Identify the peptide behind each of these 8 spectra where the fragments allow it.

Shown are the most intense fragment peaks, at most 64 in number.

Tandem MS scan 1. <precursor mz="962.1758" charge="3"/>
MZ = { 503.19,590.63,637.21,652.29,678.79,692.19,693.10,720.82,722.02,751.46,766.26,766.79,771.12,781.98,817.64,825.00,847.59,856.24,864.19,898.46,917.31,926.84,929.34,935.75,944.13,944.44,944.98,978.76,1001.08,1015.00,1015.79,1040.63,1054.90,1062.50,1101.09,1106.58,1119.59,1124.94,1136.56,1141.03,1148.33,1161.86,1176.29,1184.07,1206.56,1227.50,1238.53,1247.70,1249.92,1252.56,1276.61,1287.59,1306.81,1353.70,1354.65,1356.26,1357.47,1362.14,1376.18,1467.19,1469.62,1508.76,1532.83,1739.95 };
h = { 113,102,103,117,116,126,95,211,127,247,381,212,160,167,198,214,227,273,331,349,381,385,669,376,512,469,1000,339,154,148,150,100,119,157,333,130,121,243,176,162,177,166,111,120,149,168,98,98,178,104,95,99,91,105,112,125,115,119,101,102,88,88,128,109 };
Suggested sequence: INGMPEDVPLSVTPGIQSALNILQSYK
Reliability: 0.60
Lower-ranked matches: something unlisted, 0.40
Ions assigned:
* 944.98 = b(19)-H2O^2+
* 766.26 = y(14)^2+
* 978.76 = y(8)
* 856.24 = b(8)
* 751.46 = y(6)
* 1136.56 = y(10)
* 1015.00 = y(19)^2+
* 1119.59 = y(10)-NH3
* 1353.70 = b(13)
* 1252.56 = b(12)
* 1247.70 = y(11)-NH3

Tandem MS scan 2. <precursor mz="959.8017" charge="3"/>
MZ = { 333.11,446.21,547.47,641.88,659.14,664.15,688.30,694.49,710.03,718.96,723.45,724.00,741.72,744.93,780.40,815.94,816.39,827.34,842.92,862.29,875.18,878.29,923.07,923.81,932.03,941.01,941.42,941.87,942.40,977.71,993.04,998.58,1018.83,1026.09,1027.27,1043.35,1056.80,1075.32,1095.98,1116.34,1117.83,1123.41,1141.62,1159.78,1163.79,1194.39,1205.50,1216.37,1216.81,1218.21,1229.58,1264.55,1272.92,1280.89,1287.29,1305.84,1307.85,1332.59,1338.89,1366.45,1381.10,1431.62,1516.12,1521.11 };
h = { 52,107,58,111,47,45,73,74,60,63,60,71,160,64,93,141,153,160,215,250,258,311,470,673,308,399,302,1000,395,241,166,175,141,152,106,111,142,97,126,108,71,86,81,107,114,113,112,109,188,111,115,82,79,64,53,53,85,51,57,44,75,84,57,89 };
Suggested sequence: DLNNNDNITTITDDIFNQQEIIWK
Reliability: 0.90
Lower-ranked matches: nothing close
Calculated monoisotopic mass: 2876.3828 Da
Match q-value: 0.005
Order taken from the database: D1-T9, T10-D14, F16-Q18, E20-I21
Ions assigned:
* 932.03 = y(15)^2+
* 1216.81 = b(21)^2+
* 816.39 = y(6)
* 1095.98 = b(19)^2+
* 1205.50 = y(9)
* 446.21 = y(3)
* 780.40 = b(14)^2+
* 688.30 = y(5)
* 333.11 = y(2)
* 1366.45 = b(23)^2+

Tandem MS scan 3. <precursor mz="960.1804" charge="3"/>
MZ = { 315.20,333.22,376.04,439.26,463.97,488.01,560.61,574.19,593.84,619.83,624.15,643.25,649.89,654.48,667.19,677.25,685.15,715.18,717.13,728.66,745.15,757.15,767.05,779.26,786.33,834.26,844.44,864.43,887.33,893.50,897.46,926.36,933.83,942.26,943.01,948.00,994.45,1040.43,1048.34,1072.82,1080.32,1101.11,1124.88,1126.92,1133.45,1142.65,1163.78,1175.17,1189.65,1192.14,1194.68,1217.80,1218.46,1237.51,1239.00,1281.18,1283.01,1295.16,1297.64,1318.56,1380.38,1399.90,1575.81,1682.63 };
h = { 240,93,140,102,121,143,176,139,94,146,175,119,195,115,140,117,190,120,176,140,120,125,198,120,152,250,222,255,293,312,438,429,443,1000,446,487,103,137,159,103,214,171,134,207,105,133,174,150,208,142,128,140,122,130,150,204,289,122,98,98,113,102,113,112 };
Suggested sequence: SSFYTVVGVFIVVSAMSVLFWIMAPK
Reliability: 0.60
Lower-ranked matches: something unlisted, 0.40
Ions assigned:
* 1283.01 = b(23)^2+
* 315.20 = y(3)
* 844.44 = b(16)^2+
* 685.15 = b(6)
* 1048.34 = y(19)^2+
* 779.26 = b(15)^2+
* 994.45 = b(19)^2+
* 1318.56 = b(24)^2+

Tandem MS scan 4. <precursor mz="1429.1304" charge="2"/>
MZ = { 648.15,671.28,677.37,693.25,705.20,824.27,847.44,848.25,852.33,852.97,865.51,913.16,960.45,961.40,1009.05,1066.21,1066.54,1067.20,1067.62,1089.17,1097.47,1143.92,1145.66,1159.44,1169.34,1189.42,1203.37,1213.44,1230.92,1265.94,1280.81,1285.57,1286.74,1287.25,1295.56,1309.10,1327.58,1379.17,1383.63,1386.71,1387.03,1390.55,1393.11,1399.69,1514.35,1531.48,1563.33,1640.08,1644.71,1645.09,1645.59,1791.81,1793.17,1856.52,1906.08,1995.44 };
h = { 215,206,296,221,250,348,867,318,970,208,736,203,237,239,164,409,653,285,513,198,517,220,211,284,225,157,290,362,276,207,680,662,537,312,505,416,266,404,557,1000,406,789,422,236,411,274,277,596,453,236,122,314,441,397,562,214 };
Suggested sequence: [Acetyl]-MDSTDLFDVFEETPVELPTDSNGEK
Reliability: 0.90
Lower-ranked matches: nothing close
Calculated monoisotopic mass: 2856.2535 Da
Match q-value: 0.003
Order taken from the database: M1-L6, D8-V9, P14-E16, P18-K25
Ions assigned:
* 1386.71 = y(13)
* 852.33 = b(7)
* 847.44 = y(8)
* 1285.57 = y(12)
* 1066.54 = b(9)
* 1286.74 = y(12) isotope
* 1644.71 = y(15)
* 1213.44 = b(10)
* 848.25 = y(8) isotope
* 1791.81 = y(16)
* 677.37 = a(6)
* 705.20 = b(6)
* 960.45 = y(9)

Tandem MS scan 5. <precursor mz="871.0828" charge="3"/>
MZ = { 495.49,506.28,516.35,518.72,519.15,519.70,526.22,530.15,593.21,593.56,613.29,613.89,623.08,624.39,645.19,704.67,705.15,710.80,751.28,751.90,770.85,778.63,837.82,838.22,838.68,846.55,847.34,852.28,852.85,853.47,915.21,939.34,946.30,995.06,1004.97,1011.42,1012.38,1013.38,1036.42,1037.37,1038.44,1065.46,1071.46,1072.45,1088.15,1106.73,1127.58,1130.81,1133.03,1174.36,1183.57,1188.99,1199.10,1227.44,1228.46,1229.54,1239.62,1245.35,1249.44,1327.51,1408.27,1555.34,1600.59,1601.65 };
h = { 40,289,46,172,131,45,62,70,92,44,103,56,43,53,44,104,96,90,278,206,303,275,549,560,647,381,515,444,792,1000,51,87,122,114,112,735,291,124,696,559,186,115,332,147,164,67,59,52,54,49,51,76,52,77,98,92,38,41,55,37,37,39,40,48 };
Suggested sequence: ALLQDTNSDIPADFVPDSVSGM[Oxidation]FR
Reliability: 0.90
Lower-ranked matches: nothing close
Calculated monoisotopic mass: 2610.2272 Da
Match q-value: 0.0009
Order taken from the database: A1-D5, T6-I10, P11-F14, P16-V19, G21-R24
Ions assigned:
* 1011.42 = y(9)
* 1036.42 = y(19)^2+
* 1071.46 = b(10)
* 770.85 = y(14)^2+
* 1012.38 = y(9) isotope
* 506.28 = y(9)^2+
* 751.28 = b(14)^2+
* 1072.45 = b(10) isotope
* 613.29 = y(5)
* 526.22 = y(4)
* 624.39 = b(6)-H2O
* 1601.65 = b(15) isotope
* 1600.59 = b(15)

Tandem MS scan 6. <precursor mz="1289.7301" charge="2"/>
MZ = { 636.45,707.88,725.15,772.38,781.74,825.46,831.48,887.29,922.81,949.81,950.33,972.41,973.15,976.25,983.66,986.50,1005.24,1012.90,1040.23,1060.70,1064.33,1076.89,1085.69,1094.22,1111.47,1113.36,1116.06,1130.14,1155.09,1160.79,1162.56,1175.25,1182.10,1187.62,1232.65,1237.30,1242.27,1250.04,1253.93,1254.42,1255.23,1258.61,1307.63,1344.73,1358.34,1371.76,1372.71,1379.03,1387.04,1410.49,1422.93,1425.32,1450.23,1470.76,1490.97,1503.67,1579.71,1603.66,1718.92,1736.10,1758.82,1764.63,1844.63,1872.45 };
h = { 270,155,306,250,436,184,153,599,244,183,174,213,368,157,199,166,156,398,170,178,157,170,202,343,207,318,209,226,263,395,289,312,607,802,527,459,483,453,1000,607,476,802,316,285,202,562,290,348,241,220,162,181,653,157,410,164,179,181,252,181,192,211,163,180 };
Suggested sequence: PFGIDNTDFTVLAGLVLAVLLYVK
Reliability: 0.90
Lower-ranked matches: nothing close
Calculated monoisotopic mass: 2577.4458 Da
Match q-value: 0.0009
Order taken from the database: P1-D8, F9-T10, G14-A18, V19-K24
Ions assigned:
* 1187.62 = y(11)
* 1258.61 = y(12)
* 1371.76 = y(13)
* 1372.71 = y(13) isotope
* 1718.92 = y(16)
* 1844.63 = b(18)
* 1470.76 = y(14)

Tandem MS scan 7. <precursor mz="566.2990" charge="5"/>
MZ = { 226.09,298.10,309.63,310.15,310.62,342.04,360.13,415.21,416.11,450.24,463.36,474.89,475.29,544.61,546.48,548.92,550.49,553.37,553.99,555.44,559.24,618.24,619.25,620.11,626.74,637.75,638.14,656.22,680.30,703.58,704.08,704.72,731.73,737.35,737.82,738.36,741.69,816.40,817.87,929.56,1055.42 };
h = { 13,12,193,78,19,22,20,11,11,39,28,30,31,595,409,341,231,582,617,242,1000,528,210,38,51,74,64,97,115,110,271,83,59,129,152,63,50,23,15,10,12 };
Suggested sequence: STDGDKVHTVVLSTIDKLQATPASSEK
Reliability: 0.90
Lower-ranked matches: nothing close
Calculated monoisotopic mass: 2826.4611 Da
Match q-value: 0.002
Order taken from the database: S1-L12, S13-T14, D16-Q19, P22-A23, S24-K27
Ions assigned:
* 618.24 = y(6)
* 704.08 = b(20)^3+
* 619.25 = y(6) isotope
* 309.63 = y(6)^2+
* 737.82 = b(21)^3+
* 680.30 = b(19)^3+
* 638.14 = y(12)^2+
* 626.74 = b(12)^2+
* 450.24 = y(4)
* 463.36 = y(13)^3+

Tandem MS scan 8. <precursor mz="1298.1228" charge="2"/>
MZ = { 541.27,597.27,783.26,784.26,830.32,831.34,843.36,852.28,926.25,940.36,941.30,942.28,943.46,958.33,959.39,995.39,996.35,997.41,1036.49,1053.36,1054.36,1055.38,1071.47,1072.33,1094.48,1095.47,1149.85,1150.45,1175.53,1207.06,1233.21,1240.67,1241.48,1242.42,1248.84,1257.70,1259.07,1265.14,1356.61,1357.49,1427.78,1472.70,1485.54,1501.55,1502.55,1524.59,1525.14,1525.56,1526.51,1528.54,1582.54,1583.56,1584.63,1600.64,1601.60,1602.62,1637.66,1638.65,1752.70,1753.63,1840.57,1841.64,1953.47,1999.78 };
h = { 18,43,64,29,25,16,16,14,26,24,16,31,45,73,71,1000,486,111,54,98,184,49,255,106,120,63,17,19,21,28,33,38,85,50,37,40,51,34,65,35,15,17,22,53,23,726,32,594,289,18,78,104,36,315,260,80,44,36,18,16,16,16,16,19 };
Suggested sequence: ALLQDTNSDIPADFVPDSVSGMFR
Reliability: 0.99
Lower-ranked matches: nothing close
Calculated monoisotopic mass: 2594.2323 Da
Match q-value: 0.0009
Order taken from the database: A1-D5, T6-S8, P11-A12, P16-D17, S18-V19, S20-R24
Ions assigned:
* 995.39 = y(9)
* 1524.59 = y(14)
* 996.35 = y(9) isotope
* 1600.64 = b(15)
* 1601.60 = b(15) isotope
* 1071.47 = b(10)
* 1054.36 = b(10)-NH3
* 1094.48 = y(10)
* 1072.33 = b(10) isotope
* 1583.56 = b(15)-NH3
* 1053.36 = b(10)-H2O
* 1241.48 = y(11)
* 1582.54 = b(15)-H2O
* 958.33 = b(9)
* 1356.61 = y(12)
* 783.26 = y(7)
* 1095.47 = y(10) isotope
* 1501.55 = b(14)
* 1242.42 = y(11) isotope
* 1055.38 = b(10)-NH3 isotope
* 1637.66 = y(15)
* 597.27 = y(5)
* 1584.63 = b(15)-NH3 isotope
* 1638.65 = y(15) isotope
* 1357.49 = y(12) isotope
* 784.26 = y(7) isotope
* 940.36 = b(9)-H2O
* 1502.55 = b(14) isotope
* 1150.45 = b(11)-H2O
* 541.27 = b(5)
* 843.36 = b(8)

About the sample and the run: The analysed material came from Saccharomyces cerevisiae. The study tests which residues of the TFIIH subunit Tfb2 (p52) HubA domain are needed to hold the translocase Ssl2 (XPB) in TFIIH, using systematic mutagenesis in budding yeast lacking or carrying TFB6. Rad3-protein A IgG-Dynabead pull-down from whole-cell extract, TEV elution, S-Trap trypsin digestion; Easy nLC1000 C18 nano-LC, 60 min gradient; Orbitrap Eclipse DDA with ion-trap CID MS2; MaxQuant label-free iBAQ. Digestion: trypsin. The mass spectrometer was Orbitrap Eclipse. The fragment scans are low resolution (about ±0.5 m/z).